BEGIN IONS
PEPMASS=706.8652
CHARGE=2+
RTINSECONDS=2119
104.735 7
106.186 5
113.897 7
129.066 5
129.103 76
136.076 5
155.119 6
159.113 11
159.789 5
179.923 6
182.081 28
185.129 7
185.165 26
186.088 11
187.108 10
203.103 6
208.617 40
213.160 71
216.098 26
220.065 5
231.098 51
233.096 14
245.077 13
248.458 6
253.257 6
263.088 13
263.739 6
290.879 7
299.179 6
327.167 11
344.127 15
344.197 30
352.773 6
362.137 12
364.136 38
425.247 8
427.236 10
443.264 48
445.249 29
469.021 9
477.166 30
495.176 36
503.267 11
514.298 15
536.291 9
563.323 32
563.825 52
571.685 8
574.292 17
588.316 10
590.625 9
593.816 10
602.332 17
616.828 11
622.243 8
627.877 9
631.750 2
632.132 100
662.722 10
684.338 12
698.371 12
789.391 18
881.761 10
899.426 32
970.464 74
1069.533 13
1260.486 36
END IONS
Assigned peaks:
* 182.081 = y1 +Y
* 684.338 = y6
* 899.426 = y8 +SQ
* 970.464 = y9 +A
* 1069.533 = y10 +V
* 216.098 = b2 +TN
* 443.264 = b4 +KV
* 514.298 = b5 +A
* 327.167 = b3-17
* 425.247 = b4-18
* 136.076 = Imm-Y
Call: TNKVASQKGMSVY
Reliability: 0.99
Modifications: none; Elemental formula: C60H101N17O20S; Matched intensity: 21%; Backbone bonds with an ion: 6 of 12; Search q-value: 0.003; Species: Homo sapiens; Measured neutral mass: 1411.716 Da; Order not fixed by the main ion series: T1-N2, S6-Q7, K8-V12

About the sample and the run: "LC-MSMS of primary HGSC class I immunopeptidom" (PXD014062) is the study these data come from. The sample was prepared from Homo sapiens. Was there a digestion step? No, the peptides were measured without protease treatment. MS/MS acquired on Q Exactive HF.